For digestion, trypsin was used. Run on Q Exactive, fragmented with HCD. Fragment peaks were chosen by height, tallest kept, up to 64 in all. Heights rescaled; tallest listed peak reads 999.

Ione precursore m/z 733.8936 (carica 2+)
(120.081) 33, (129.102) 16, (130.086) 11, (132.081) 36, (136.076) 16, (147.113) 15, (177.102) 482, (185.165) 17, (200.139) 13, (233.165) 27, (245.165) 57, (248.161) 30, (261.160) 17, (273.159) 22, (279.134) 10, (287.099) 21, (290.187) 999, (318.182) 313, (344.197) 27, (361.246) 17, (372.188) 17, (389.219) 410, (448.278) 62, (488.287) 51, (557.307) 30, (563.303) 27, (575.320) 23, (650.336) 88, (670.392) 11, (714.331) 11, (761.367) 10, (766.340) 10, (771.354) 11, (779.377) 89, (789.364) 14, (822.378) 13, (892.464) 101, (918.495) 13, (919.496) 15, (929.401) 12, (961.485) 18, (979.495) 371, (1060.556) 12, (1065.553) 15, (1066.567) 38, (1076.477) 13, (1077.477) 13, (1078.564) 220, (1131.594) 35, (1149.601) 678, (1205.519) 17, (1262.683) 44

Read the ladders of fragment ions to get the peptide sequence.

A precursor at m/z 733.8936 with charge 2+ means a neutral mass of 1465.773 Da.

Reading the y ions from the C-terminus, with water plus a proton (19.018) as the start:
y1 147.113: +128.095 = K
y2 248.161: +101.048 = T
y3 361.246: +113.085 = L/I
y4 448.278: +87.032 = S
y5 563.303: +115.025 = D
y6 650.336: +87.033 = S
y7 779.377: +129.041 = E
y8 892.464: +113.087 = L/I
y9 979.495: +87.031 = S
y10 1078.564: +99.069 = V
y11 1149.601: +71.037 = A
y12 1262.683: +113.082 = L/I
Delta (MH+ - last y): 204.10 = F with the terminal +57.02

b-ion ladder, read starting at the N-terminus, from a single proton (1.007):
b? 318.182: +317.175 = an unresolved gap
b? 389.219: +71.037 = A
b? 488.287: +99.068 = V
b? 575.320: +87.033 = S

The peptide that matches is (cam)-FIAVSLESDSLTK, with a calculated mass of 1465.766 Da. The mass differences alone cannot distinguish L from I.

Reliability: 0.85
Fragment ions: a2 290.187 | y11 1149.601 | a1 177.102 | b3 389.219 | y9 979.495 | b2 318.182 | y10 1078.564 | y8 892.464 | y7 779.377 | y6 650.336 | y4 448.278 | b4 488.287 | y12 1262.683 | y11-H2O 1131.594 | immonium F 120.081 | y2 248.161 | b5-H2O 557.307 | y5 563.303 | b5 575.320 | y9-H2O 961.485 | y3 361.246 | y1-H2O 129.102 | y1 147.113 | y10-H2O 1060.556 | b6-H2O 670.392 | y1-NH3 130.086 | y7-H2O 761.367